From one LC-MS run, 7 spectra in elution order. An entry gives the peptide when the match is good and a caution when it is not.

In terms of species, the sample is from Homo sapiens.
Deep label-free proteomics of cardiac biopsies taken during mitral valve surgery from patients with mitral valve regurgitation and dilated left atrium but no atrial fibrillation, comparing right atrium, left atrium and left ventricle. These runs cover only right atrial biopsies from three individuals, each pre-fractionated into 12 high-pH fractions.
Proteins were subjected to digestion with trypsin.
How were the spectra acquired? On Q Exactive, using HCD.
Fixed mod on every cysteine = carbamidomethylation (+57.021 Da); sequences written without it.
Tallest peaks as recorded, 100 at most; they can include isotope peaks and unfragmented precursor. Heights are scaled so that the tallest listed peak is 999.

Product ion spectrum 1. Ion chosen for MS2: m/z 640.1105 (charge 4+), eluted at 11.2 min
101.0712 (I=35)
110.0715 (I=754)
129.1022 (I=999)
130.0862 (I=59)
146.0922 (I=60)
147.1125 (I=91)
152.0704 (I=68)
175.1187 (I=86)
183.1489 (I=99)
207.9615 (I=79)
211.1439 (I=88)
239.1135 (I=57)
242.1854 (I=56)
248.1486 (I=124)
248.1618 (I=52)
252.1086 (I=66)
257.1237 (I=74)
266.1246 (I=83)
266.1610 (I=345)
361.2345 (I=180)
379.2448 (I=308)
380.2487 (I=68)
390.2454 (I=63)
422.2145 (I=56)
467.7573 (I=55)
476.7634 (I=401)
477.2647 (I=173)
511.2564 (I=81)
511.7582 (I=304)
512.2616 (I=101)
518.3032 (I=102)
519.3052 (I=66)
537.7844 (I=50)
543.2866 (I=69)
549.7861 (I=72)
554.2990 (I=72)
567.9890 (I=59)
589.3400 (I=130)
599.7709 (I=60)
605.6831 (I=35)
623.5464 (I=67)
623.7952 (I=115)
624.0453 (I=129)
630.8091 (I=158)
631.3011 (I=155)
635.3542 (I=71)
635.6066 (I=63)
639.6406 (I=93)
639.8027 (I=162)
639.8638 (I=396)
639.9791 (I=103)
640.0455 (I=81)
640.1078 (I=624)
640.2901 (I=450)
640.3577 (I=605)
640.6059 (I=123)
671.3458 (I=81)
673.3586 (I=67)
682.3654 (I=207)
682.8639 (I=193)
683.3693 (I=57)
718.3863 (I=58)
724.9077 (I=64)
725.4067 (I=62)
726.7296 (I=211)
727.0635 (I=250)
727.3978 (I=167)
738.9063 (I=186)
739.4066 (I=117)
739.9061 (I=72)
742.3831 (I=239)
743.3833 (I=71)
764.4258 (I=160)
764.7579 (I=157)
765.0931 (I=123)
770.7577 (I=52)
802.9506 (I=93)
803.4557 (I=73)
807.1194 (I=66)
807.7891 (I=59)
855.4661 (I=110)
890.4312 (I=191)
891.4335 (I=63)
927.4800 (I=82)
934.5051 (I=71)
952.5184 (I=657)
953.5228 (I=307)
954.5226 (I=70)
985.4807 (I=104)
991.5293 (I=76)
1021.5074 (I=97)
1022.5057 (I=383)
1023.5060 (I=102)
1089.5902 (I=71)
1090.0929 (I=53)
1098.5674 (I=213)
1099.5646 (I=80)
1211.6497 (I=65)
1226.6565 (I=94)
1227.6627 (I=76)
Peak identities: none
Candidate sequences: unknown

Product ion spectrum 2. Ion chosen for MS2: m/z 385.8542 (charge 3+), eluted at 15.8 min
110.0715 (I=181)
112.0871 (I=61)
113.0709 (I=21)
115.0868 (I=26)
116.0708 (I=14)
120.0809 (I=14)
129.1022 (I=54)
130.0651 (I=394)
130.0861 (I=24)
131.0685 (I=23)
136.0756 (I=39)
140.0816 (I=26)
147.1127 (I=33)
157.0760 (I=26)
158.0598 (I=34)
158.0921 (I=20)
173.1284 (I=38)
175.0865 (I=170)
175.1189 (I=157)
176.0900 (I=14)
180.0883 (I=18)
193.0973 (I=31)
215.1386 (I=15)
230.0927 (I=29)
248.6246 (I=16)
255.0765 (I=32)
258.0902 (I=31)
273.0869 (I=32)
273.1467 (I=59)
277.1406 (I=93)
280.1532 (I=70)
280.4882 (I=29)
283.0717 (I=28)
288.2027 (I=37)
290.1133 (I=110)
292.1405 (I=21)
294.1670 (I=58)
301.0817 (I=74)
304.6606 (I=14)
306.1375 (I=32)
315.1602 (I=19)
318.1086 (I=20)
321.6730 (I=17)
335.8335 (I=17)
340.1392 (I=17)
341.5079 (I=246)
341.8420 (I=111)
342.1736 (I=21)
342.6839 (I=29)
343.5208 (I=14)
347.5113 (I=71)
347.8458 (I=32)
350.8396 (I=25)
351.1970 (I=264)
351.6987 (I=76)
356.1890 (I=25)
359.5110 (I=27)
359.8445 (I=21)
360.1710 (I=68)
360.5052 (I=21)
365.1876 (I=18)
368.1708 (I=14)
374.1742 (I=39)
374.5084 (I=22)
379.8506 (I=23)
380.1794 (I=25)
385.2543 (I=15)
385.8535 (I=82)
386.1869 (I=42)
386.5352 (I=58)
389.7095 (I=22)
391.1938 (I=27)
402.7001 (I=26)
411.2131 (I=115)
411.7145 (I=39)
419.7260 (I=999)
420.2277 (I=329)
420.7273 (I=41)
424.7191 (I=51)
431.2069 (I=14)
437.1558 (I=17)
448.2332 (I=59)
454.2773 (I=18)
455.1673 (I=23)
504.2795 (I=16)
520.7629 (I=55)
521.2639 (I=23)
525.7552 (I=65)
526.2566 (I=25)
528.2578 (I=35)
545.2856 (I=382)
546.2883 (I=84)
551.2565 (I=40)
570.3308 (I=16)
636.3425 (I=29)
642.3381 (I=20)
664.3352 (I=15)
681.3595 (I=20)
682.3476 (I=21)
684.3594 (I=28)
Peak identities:
ion	m/z
y1 +R	175.1189
y2 +L	288.2027
y3 +C	448.2332
y4 +P	545.2856
y4++	273.1467
y5++ +R	351.1970
y6++ +H	419.7260
y6+++	280.1532
y7++ +W[Oxidation]	520.7629
y7+++	347.5113
b2 +DW[Oxidation]	318.1086
b3 +H	455.1673
b4++ +R	306.1375
y1-NH3	158.0921
y3-NH3	431.2069
y4-NH3	528.2578
y5-NH3	684.3594
y5-NH3++	342.6839
y6-NH3++	411.2131
b3-H2O	437.1558
a2	290.1133
p-H2O+++	379.8506
p-NH3+++	380.1794
p+++	385.8535
int(PC)	258.0902
int(HR)	294.1670
int(W[Oxidation]H)	340.1392
immonium H	110.0715
immonium R-NH3	112.0871
y6+++ 13C	280.4882
y7+++ 13C	347.8458
y5++ 13C	351.6987
p+++ 13C	386.1869
y6-NH3++ 13C	411.7145
y6++ 13C	420.2277
y6++ 13C2	420.7273
y7++ 13C	521.2639
y4 13C	546.2883
Candidate sequences:
1) DW[Oxidation]HRPCLR 90%
Formula: C49H74N18O13S | Mass error: +0.4 ppm | Protein match: Cysteine-rich protein 2 (CRIP2, P52943) | Position in protein: 145-152 | Residues the ladder does not order: none

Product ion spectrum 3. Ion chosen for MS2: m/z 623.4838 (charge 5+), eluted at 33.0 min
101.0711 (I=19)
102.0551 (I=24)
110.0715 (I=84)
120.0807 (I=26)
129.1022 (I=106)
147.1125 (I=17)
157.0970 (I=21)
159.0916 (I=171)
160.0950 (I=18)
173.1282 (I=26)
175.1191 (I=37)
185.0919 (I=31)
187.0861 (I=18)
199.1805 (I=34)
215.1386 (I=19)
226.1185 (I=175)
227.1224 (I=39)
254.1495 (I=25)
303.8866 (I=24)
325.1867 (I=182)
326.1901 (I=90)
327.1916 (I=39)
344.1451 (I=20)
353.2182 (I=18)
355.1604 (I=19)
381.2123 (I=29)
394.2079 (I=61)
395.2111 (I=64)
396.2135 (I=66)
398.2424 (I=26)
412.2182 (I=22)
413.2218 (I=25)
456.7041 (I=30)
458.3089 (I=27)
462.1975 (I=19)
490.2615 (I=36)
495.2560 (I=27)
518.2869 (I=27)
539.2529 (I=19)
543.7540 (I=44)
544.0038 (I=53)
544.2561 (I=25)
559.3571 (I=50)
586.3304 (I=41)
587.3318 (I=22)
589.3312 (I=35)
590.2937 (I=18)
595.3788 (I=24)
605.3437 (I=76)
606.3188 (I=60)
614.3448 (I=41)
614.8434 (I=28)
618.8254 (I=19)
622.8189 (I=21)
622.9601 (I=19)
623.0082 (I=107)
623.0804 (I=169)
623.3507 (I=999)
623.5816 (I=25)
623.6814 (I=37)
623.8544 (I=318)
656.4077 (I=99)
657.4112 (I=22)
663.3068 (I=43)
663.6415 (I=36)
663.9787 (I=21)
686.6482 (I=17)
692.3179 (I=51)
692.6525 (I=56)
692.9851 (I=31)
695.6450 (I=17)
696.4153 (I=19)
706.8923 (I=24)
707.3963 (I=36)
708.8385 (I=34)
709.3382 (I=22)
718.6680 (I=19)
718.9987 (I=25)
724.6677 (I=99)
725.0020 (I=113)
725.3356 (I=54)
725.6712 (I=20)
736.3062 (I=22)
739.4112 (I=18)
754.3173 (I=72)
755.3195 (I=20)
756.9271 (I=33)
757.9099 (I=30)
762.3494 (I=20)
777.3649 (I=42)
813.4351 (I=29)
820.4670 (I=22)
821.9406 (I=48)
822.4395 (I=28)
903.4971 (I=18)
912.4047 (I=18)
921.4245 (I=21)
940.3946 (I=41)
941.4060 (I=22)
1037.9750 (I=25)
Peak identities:
ion	m/z
y1 +R	175.1191
y4 +GIL	458.3089
y5 +T	559.3571
y6 +H	696.4153
y14++	708.8385
y15++ +H	777.3649
y19+++	663.3068
y20++ +S	1037.9750
y20+++	692.3179
y21+++ +P	724.6677
b7	754.3173
b8 +W	940.3946
y18-NH3++	912.4047
b7-H2O	736.3062
p^5	623.0804
immonium E	102.0551
immonium H	110.0715
immonium F	120.0807
immonium W	159.0916
immonium W 13C	160.0950
y19+++ 13C	663.6415
y19+++ 13C2	663.9787
y20+++ 13C	692.6525
y20+++ 13C2	692.9851
y14++ 13C	709.3382
y21+++ 13C	725.0020
y21+++ 13C2	725.3356
y21+++ 13C3	725.6712
b7 13C	755.3195
b8 13C	941.4060
Candidate sequences:
1) KYCSGTGWPSFSEAHGTSGSDESHTGILR isolated at M+2 90%
Formula: C132H195N39O47S | Protein match: Methionine-R-sulfoxide reductase B2, mitochondrial (MSRB2, Q9Y3D2) | Position in protein: 103-131 | Residues the ladder does not order: K1-G7, F11-A14, G16-S23, G26-L28

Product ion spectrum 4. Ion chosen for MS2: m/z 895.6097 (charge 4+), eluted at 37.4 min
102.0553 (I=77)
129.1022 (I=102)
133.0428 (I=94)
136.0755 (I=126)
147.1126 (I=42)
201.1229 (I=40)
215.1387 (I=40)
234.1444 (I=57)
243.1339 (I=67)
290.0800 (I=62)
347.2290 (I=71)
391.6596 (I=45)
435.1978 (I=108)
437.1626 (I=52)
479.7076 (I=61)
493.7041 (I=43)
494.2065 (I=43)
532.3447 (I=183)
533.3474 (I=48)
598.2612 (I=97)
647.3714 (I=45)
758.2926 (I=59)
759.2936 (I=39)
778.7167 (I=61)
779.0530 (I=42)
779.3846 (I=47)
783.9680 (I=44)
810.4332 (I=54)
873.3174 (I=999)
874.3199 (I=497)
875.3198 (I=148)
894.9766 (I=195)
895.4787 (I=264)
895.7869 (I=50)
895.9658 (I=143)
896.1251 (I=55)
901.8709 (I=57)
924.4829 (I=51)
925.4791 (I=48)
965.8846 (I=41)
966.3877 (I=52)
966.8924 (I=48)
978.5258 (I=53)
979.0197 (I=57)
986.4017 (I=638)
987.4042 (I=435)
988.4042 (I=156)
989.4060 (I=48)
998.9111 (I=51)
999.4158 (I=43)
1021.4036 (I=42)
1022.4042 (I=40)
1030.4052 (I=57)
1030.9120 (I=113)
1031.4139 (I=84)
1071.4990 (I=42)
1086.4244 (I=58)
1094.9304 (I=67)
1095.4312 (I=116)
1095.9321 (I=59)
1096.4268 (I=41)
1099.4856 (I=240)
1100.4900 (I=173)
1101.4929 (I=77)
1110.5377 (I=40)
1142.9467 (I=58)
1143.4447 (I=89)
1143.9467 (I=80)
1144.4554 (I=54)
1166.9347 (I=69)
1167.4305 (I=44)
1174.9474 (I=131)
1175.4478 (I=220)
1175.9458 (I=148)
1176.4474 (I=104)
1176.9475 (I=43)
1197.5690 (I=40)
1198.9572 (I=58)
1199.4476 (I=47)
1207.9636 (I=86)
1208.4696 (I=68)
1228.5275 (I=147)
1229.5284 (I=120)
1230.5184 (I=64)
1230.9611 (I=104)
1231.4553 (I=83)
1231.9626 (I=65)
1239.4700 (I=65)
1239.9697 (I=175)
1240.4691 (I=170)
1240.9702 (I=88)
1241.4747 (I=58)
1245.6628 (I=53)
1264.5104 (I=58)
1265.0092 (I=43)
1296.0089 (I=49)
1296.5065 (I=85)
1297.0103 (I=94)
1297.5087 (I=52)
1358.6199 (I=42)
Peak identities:
ion	m/z
y1 +K	147.1126
y2 +S	234.1444
y3 +I	347.2290
y5 +GK	532.3447
y6 +D	647.3714
y7 +Y	810.4332
y8 +N	924.4829
y10 +GE	1110.5377
y11 +S	1197.5690
y16++	965.8846
y17++ +E	1030.4052
y18++ +E	1094.9304
y19++ +C	1174.9474
y20++ +E	1239.4700
y21++ +L	1296.0089
y26+++	1086.4244
b3 +RYD	435.1978
b4 +Y	598.2612
b5 +C	758.2926
b6 +D	873.3174
b6++	437.1626
b7 +I	986.4017
b7++	493.7041
b8 +L	1099.4856
b9 +E	1228.5275
y1-H2O	129.1022
y17-H2O++	1021.4036
y19-CH4SO++	1142.9467
y20-NH3++	1230.9611
int(IS)	201.1229
int(LE-CO)	215.1387
int(LE)	243.1339
int(EC)	290.0800
immonium E	102.0553
immonium C(cam)	133.0428
immonium Y	136.0755
b7++ 13C	494.2065
y5 13C	533.3474
b5 13C	759.2936
b6 13C	874.3199
b6 13C2	875.3198
y8 13C	925.4791
y16++ 13C	966.3877
y16++ 13C2	966.8924
b7 13C	987.4042
b7 13C2	988.4042
b7 13C3	989.4060
y17++ 13C	1030.9120
y17++ 13C2	1031.4139
y18++ 13C	1095.4312
y18++ 13C2	1095.9321
y18++ 13C3	1096.4268
b8 13C	1100.4900
b8 13C2	1101.4929
y19-CH4SO++ 13C	1143.4447
y19-CH4SO++ 13C2	1143.9467
y19-CH4SO++ 13C3	1144.4554
y19++ 13C	1175.4478
y19++ 13C2	1175.9458
y19++ 13C3	1176.4474
b9 13C	1229.5284
y20-NH3++ 13C	1231.4553
y20-NH3++ 13C2	1231.9626
y20++ 13C	1239.9697
y20++ 13C2	1240.4691
y20++ 13C3	1240.9702
y21++ 13C	1296.5065
y21++ 13C2	1297.0103
y21++ 13C3	1297.5087
Candidate sequences:
1) RYDYCDILECEEECM[Oxidation]HCSGENYDGKISK isolated at M+3 99%
Formula: C145H218N40O56S5 | Protein match: Plasminogen (PLG, P00747) | Position in protein: 172-199 | Residues the ladder does not order: R1-Y2, E13-C17, G19-E20, G24-K25

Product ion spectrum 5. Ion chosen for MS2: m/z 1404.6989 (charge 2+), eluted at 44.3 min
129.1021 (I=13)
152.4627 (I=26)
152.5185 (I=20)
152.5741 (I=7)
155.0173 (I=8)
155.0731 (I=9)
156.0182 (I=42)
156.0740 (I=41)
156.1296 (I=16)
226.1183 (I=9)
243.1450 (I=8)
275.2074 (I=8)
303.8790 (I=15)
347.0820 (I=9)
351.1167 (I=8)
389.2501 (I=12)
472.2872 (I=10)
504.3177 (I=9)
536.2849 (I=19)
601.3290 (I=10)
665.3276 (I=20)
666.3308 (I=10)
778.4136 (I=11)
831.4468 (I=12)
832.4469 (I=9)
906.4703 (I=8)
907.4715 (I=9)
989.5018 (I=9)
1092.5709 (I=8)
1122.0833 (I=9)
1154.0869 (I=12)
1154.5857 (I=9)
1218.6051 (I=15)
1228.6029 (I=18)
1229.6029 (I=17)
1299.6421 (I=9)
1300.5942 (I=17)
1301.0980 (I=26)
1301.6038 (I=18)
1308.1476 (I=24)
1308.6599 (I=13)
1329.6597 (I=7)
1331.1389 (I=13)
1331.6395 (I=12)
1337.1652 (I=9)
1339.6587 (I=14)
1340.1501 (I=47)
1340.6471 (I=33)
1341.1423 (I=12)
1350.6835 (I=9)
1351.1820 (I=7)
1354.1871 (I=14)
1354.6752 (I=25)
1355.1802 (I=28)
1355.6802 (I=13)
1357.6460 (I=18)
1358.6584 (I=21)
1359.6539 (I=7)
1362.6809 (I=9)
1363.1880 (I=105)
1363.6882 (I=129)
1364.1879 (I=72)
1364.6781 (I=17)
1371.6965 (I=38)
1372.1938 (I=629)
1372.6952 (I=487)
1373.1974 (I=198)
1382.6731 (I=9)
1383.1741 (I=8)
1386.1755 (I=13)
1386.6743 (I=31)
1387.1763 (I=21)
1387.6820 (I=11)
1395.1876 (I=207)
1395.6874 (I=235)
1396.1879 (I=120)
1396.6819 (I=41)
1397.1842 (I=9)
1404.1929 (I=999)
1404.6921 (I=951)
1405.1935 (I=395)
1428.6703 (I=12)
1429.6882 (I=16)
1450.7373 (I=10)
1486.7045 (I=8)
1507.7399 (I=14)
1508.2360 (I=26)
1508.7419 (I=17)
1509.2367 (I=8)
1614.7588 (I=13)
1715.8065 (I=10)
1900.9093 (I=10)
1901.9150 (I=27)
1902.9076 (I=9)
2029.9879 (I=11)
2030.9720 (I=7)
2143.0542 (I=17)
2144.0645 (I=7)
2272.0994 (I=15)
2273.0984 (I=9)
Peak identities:
ion	m/z
y2 +KK	275.2074
y3 +N	389.2501
y4 +M[Oxidation]	536.2849
y5 +E	665.3276
y6 +I	778.4136
y7 +Q	906.4703
y9 +SV	1092.5709
b10	1228.6029
b11 +E	1357.6460
b12 +A	1428.6703
b18	1900.9093
y1-H2O	129.1021
y4-CH4SO	472.2872
y5-CH4SO	601.3290
a11	1329.6597
p-CH4SO++	1371.6965
p-NH3++	1395.1876
y5 13C	666.3308
y7 13C	907.4715
b10 13C	1229.6029
b11 13C	1358.6584
b11 13C2	1359.6539
p-CH4SO++ 13C	1372.1938
p-CH4SO++ 13C2	1372.6952
p-CH4SO++ 13C3	1373.1974
p-NH3++ 13C	1395.6874
p-NH3++ 13C2	1396.1879
p-NH3++ 13C3	1396.6819
b18 13C	1901.9150
b18 13C2	1902.9076
Candidate sequences:
1) ELEEISERLEEAGGATSVQIEM[Oxidation]NKK isolated at M+2 99%
Formula: C116H196N32O46S | Residues the ladder does not order: E1-E10, G13-T16, S17-V18

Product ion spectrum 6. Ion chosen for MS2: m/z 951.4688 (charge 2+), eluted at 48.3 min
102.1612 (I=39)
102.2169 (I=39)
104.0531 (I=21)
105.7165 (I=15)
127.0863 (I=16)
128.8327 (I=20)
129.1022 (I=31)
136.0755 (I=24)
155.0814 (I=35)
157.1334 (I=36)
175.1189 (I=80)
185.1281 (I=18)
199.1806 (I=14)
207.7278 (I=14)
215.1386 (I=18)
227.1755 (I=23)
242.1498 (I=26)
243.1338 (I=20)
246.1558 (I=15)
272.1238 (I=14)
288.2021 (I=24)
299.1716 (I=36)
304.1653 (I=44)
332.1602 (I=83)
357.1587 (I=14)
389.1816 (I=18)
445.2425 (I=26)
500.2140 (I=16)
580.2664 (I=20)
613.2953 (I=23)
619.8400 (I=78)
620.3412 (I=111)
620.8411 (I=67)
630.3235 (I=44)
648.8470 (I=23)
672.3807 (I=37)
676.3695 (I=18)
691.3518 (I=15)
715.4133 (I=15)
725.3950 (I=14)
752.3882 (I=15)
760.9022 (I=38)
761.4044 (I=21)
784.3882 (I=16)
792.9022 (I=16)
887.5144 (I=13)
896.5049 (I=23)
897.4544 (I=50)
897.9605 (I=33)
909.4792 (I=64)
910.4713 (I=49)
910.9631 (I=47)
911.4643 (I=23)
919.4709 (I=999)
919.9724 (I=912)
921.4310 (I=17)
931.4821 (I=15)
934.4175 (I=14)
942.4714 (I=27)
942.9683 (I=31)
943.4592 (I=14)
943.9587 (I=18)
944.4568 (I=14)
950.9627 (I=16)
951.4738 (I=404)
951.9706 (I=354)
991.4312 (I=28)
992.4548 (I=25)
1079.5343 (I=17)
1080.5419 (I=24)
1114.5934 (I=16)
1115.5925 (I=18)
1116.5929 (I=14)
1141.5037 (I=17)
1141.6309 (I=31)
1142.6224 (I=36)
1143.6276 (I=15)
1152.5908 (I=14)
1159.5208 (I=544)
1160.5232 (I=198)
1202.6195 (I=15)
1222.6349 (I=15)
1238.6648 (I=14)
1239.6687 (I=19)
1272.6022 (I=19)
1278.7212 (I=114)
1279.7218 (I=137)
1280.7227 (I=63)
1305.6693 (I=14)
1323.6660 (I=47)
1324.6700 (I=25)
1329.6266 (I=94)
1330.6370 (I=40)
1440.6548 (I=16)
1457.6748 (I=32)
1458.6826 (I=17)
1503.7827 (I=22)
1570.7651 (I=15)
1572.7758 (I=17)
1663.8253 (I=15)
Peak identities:
ion	m/z
y1 +R	175.1189
y2 +A	246.1558
y8	934.4175
y9 +G	991.4312
y11 +PA	1159.5208
y11++	580.2664
y12 +I	1272.6022
y13 +G	1329.6266
y14 +Q	1457.6748
y15 +L	1570.7651
b2 +W[Dioxidation]L	332.1602
b3 +L	445.2425
b5 +QG	630.3235
y11-H2O	1141.5037
y14-NH3	1440.6548
b5-NH3	613.2953
b6-H2O	725.3950
a2	304.1653
int(LQG)	299.1716
y11 13C	1160.5232
y13 13C	1330.6370
y14 13C	1458.6826
Candidate sequences:
1) W[Dioxidation]LLQGIPAGTAEEEEAR 90%
Formula: C82H128N22O30 | Mass error: +3.4 ppm | Protein match: PALM2-AKAP2 fusion protein (PALM2AKAP2, Q9Y2D5) | Position in protein: 50-66 | Residues the ladder does not order: W1-L2, P7-A8, T10-E15

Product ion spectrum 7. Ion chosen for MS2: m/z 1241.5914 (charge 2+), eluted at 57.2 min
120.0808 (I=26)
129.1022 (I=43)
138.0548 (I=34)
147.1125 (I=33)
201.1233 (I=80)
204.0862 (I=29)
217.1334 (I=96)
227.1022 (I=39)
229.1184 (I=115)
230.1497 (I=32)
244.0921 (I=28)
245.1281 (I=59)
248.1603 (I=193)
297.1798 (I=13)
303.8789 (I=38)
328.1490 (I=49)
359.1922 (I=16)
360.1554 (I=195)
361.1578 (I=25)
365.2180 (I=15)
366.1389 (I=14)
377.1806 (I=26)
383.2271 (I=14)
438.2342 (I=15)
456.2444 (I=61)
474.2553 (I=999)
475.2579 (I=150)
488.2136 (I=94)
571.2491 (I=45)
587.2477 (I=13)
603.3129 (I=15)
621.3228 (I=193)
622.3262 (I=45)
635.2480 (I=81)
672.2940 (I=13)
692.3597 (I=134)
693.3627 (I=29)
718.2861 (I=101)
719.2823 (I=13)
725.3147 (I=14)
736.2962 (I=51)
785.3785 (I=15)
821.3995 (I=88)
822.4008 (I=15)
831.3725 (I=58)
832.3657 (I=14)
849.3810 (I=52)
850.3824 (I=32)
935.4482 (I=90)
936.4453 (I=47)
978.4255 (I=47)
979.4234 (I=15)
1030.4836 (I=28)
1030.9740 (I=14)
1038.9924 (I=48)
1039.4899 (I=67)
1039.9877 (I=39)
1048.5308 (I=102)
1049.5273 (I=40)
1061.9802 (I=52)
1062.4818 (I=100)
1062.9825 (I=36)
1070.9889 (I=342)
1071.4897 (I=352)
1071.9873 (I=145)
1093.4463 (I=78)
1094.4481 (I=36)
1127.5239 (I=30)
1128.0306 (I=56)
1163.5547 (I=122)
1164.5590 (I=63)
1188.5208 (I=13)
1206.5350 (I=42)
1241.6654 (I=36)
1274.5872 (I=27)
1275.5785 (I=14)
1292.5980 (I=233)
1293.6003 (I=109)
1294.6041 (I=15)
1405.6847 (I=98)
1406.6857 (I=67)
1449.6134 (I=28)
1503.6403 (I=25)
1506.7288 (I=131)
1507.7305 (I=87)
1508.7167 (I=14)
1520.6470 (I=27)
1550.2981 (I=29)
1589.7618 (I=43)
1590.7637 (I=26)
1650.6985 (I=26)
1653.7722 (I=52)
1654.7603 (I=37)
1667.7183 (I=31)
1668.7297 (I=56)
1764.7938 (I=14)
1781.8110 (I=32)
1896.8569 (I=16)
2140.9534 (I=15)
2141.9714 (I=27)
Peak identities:
ion	m/z
y1 +K	147.1125
y2 +T	248.1603
y4 +PE	474.2553
y5 +F	621.3228
y6 +A	692.3597
y7 +E	821.3995
y8 +N	935.4482
y9 +L	1048.5308
y10 +D	1163.5547
y11 +E	1292.5980
y12 +I	1405.6847
y13 +T	1506.7288
y14 +M[Oxidation]	1653.7722
y15 +Q	1781.8110
y16 +D	1896.8569
y18 +PF	2140.9534
y18++	1070.9889
y19++ +I	1127.5239
b2 +N[Deamidated]L	229.1184
y1-H2O	129.1022
y2-H2O	230.1497
y3-H2O	359.1922
y4-H2O	456.2444
y5-H2O	603.3129
y11-H2O	1274.5872
y14-CH4SO	1589.7618
y15-NH3	1764.7938
y18-CH4SO++	1038.9924
y18-H2O++	1061.9802
y18-NH3++	1062.4818
a2	201.1233
int(PF-CO)	217.1334
int(PE)	227.1022
int(DQ)	244.0921
int(PF)	245.1281
int(PET)	328.1490
int(PFD)	360.1554
int(PFDQ)	488.2136
int(PFDQM[Oxidation])	635.2480
int(PFDQM[Oxidation]T)	736.2962
immonium F	120.0808
int(PFD) 13C	361.1578
y4 13C	475.2579
y5 13C	622.3262
y6 13C	693.3627
y7 13C	822.4008
y8 13C	936.4453
y18-CH4SO++ 13C	1039.4899
y18-CH4SO++ 13C2	1039.9877
y9 13C	1049.5273
y18-NH3++ 13C	1062.9825
y18++ 13C	1071.4897
y18++ 13C2	1071.9873
y19++ 13C	1128.0306
y10 13C	1164.5590
y11 13C	1293.6003
y11 13C2	1294.6041
y12 13C	1406.6857
y13 13C	1507.7305
y14-CH4SO 13C	1590.7637
y18 13C	2141.9714
Candidate sequences:
1) N[Deamidated]LIPFDQM[Oxidation]TIEDLNEAFPETK 98%
Formula: C110H168N24O39S | Mass error: +2.5 ppm | Protein match: ATP synthase peripheral stalk subunit d, mitochondrial (ATP5PD, O75947) | Position in protein: 124-144 | Residues the ladder does not order: N1-L2, P4-F5, P18-E19